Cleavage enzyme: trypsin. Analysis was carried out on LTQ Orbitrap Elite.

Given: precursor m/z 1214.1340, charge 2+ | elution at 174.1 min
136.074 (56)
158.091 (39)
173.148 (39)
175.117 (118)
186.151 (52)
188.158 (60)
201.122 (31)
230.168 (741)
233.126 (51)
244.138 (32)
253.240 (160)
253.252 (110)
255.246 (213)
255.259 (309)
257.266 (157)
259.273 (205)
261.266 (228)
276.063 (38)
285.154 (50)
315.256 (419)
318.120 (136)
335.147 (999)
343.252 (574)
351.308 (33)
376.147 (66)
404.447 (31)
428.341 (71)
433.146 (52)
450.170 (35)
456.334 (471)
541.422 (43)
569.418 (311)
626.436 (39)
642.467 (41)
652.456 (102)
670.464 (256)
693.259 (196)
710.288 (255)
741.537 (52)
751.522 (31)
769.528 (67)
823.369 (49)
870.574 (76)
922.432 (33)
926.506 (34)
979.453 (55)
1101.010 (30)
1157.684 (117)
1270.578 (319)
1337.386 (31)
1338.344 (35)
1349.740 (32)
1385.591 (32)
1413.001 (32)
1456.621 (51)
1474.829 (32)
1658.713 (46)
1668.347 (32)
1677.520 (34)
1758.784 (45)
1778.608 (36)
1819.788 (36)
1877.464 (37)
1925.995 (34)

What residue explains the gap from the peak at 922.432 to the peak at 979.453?
With a residue mass of 57.021, glycine (G) matches the gap of 57.021.

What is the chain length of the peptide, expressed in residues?
19 residues.

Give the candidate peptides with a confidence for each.
1. [TMT6plex]-LLLTVTTADYQGVIPYDC[Carbamidomethyl]R 99%

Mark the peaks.
136.074 -> imm Y; 158.091 -> y1-17; 175.117 -> y1; 201.122 -> internal TV; 230.168 -> cleaved tag; 276.063 -> internal DC[Carbamidomethyl]; 285.154 -> internal QGV; 315.256 -> a1; 318.120 -> y2-17; 335.147 -> y2; 343.252 -> b1; 376.147 -> internal PYD; 428.341 -> a2; 433.146 -> y3-17; 450.170 -> y3; 456.334 -> b2; 541.422 -> a3; 569.418 -> b3; 642.467 -> a4; 652.456 -> b4-18; 670.464 -> b4; 693.259 -> y5-17; 710.288 -> y5; 741.537 -> a5; 751.522 -> b5-18; 769.528 -> b5; 823.369 -> y6; 870.574 -> b6; 922.432 -> y7; 979.453 -> y8; 1157.684 -> b9; 1270.578 -> y10; 1385.591 -> y11; 1456.621 -> y12; 1658.713 -> y14

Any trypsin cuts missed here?
No, none.

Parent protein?
ZP domain-containing protein (MGAL_10B092355A, A0A8B6GHH0), residues 197 to 215.